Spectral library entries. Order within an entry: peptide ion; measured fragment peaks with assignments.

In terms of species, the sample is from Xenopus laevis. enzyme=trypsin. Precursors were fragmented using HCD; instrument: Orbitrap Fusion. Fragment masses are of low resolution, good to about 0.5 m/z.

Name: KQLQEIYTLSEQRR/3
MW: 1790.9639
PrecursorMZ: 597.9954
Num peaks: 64
129.00 466 b2++
130.09 131
131.13 59
136.02 113 imm Y
147.05 77
175.11 147 y1+
230.16 82 y3++
239.19 74 b2-H2O+
240.13 136 b2-NH3+
242.09 62
244.10 48
258.19 50
352.07 37
353.15 64 b3-NH3+
354.15 41
356.31 38
370.26 61 b3+
371.13 63
427.08 95
459.30 53 y3+
468.91 67
483.72 47
497.17 62
498.29 49
533.30 136
586.55 213
589.48 122
592.41 335 prec-H2O+++
647.64 111 y10++
648.45 72
658.33 75
661.24 51
670.20 48
698.40 50
703.53 157
711.70 252 y11++
712.39 154
740.07 92
768.56 999 y12++
769.38 108
823.92 344 y13-H2O++ or y13-NH3++
832.61 766 y13++
833.50 127
837.57 106
839.68 68
872.53 68
903.52 24 b7+
905.40 27
918.36 26
932.56 25
947.53 24
951.44 32
1034.68 29
1035.42 42
1036.52 34
1065.89 22
1066.64 23
1083.55 23
1123.63 12
1148.58 15
1154.52 23
1248.79 19
1277.59 27
1295.13 14
Reliability: almost certain, 99%